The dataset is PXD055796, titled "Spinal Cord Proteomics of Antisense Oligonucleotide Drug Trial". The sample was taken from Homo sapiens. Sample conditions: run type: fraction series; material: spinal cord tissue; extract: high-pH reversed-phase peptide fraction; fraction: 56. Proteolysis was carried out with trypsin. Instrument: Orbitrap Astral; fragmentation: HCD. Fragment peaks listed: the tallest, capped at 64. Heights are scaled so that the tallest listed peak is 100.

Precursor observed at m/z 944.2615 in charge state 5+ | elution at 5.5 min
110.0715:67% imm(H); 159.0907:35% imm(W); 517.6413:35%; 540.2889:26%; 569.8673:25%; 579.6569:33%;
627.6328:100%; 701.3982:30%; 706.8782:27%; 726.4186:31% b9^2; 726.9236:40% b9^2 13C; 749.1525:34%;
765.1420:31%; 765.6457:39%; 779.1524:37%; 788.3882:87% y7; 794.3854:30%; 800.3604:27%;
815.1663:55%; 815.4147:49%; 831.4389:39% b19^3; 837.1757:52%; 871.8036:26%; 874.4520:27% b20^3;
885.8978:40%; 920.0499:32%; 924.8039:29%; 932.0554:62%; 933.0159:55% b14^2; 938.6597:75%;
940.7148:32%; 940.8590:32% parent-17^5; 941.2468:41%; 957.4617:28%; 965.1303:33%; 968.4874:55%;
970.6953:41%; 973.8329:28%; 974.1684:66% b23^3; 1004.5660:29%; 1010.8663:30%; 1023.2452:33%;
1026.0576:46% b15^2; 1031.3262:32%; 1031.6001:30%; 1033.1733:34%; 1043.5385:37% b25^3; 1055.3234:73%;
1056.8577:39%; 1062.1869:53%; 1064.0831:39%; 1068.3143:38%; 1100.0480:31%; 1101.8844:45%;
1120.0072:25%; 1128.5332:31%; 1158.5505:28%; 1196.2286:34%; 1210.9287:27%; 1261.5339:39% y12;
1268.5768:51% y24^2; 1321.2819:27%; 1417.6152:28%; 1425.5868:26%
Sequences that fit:
  (tmtpro)-AGTGLK(tmtpro)GEEVEGAGWMPGREPTTHAEAQGDEGDGEEGLQR - 0.90
Modifications: a TMTpro tag on the N-terminus and a TMTpro tag on K6 | Formula: C185[13C]14H312N54[15N]4O72S | Calculated monoisotopic mass: 4716.2607 Da | Precursor mass error: +2.2 ppm | Intensity explained: 26% | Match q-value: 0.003 | From protein: Protein AHNAK2 (AHNAK2, Q8IVF2) | Protein positions: 523-562 | Neutral mass: 4716.271 Da | Order not shown by the fragments: A1-E9, V10-G14, P17-R19, P21-T23, H24-A25, E26-Q28, G29-D33, G34-R40